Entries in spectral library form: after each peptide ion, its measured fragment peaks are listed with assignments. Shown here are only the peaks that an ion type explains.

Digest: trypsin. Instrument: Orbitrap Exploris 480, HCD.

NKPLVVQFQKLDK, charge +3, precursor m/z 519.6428
#1 101.071:14 <immonium Q>
#2 120.081:27 <immonium F>
#3 129.102:100 <y1-H2O>
#4 130.087:8 <y1-NH3>
#5 147.113:14 <y1>
#6 225.135:6 <b2-H2O>
#7 226.118:34 <b2-NH3>
#8 243.145:13 <b2>
#9 262.139:7 <y2>
#10 310.212:17 <int PLV>
#11 409.280:6 <int PLVV>
#12 445.245:5 <y7-NH3 2+>
#13 513.969:6 <precursor-NH3 3+>
#14 552.351:17 <b5>
#15 552.824:7 <y9 2+>
#16 609.370:7 <y10 2+>
#17 631.377:6 <y5>
#18 649.377:8 <y11-NH3 2+>
#19 657.893:79 <y11 2+>
#20 778.445:23 <y6>
#21 889.480:9 <y7-NH3>
#22 906.501:21 <y7>
#23 1005.573:22 <y8>
#24 1104.640:14 <y9>
Confidence in the match: very high